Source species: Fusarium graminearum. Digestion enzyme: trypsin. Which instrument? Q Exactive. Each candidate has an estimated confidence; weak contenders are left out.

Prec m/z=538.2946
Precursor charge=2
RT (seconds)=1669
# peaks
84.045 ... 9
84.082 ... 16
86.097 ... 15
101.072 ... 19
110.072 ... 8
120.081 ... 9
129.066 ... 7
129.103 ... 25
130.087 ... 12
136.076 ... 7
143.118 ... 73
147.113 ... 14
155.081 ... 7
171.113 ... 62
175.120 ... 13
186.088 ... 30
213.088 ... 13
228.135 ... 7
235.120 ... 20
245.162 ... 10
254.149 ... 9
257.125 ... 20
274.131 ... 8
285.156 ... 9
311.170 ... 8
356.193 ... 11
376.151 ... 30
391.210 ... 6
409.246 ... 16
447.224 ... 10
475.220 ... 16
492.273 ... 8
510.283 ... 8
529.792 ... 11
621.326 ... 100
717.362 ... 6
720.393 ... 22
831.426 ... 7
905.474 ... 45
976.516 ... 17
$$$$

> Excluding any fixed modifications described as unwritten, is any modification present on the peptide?
No modification to report.

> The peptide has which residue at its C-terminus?
K, lysine.

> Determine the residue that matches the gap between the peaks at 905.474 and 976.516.
Taking the difference yields 71.042, in agreement with alanine (A), residue mass 71.037.

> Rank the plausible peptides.
1) VAGQVPDYVK (firm)

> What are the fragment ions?
| m/z | ion |
|---|---|
| 147.113 | y1 |
| 409.246 | y3 |
| 621.326 | y5 |
| 311.170 | y5(2+) |
| 720.393 | y6 |
| 905.474 | y8 |
| 976.516 | y9 |
| 171.113 | b2 |
| 228.135 | b3 |
| 356.193 | b4 |
| 129.103 | y1-H2O |
| 130.087 | y1-NH3 |
| 831.426 | y7-NH3 |
| 143.118 | a2 |
| 129.066 | internal AG |
| 186.088 | internal GQ |
| 213.088 | internal PD |
| 257.125 | internal AGQ |
| 285.156 | internal GQV |
| 376.151 | internal PDY |
| 475.220 | internal VPDY |
| 84.045 | imm(Q-NH3) |
| 84.082 | imm(K-NH3) |
| 101.072 | imm(Q) |
| 136.076 | imm(Y) |

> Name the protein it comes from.
Uncharacterized protein (MDCFG202_LOCUS464305, A0A2H3H7G4, Gibberella zeae), residues 121 to 130; it is shared, with other genes numbering 1.

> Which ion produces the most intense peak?
m/z: 621.326 | Ion: y5 | Description: the last 5 residues (PDYVK), charge 1+

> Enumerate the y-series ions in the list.
y1, y3, y5, y6, y8 and y9.

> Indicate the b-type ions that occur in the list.
b2, b3 and b4.